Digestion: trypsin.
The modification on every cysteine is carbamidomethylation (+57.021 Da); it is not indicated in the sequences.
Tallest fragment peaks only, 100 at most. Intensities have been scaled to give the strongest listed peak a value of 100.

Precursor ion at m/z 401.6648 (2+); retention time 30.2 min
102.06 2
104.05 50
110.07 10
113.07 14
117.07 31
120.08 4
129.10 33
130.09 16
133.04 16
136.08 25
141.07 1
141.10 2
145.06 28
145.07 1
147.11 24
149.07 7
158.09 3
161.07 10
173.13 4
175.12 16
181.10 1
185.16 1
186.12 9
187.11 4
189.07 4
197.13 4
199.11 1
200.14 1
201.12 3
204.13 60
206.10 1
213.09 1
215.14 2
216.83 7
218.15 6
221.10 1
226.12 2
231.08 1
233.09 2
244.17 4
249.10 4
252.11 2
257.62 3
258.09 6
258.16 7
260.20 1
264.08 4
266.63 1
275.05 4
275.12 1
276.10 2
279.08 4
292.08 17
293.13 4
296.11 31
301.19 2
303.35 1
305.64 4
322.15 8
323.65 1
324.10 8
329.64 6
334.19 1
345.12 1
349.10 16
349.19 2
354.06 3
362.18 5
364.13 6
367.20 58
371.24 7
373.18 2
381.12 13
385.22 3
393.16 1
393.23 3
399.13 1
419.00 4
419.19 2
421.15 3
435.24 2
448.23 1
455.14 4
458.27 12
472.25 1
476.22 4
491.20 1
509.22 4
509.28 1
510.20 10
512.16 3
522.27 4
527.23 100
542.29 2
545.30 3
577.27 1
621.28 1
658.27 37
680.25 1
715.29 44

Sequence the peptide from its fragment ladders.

The precursor at m/z 401.6648 with charge 2+ has a neutral mass of 801.315 Da.

In the y series, reading runs from the C-terminus and begins at water plus a proton (19.018):
y1 147.11: +128.09 = K
y2 204.13: +57.02 = G
y3 367.20: +163.07 = Y
y4 527.23: +160.03 = C(+57.02)
y5 658.27: +131.04 = M
y6 715.29: +57.02 = G
Difference between MH+ and the last y ion: 87.03 = S

Stepping through the b ions from the N-terminus, beginning from a proton (1.007):
b2 145.06: +144.05 = a gap that may be G + S (this step gives no order)
b3 276.10: +131.04 = M

Record: peptide SGMCYGK, matched; mass 801.315 Da, calculated.

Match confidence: 0.99
Explained peaks: 147.11 [y1]; 204.13 [y2]; 367.20 [y3]; 527.23 [y4]; 658.27 [y5]; 329.64 [y5 2+]; 715.29 [y6]; 145.06 [b2]; 276.10 [b3]; 129.10 [y1-H2O]; 130.09 [y1-NH3]; 186.12 [y2-H2O]; 187.11 [y2-NH3]; 349.19 [y3-H2O]; 509.22 [y4-H2O]; 510.20 [y4-NH3]; 258.09 [b3-H2O]; 117.07 [a2]; 161.07 [int(GM-CO)]; 189.07 [int(GM)]; 264.08 [int(MC-CO)]; 292.08 [int(MC)]; 296.11 [int(CY-CO)]; 324.10 [int(CY)]; 349.10 [int(GMC)]; 381.12 [int(CYG)]; 455.14 [int(MCY)]; 512.16 [int(GMCY)]; 104.05 [M immonium]; 133.04 [C(cam) immonium]; 136.08 [Y immonium]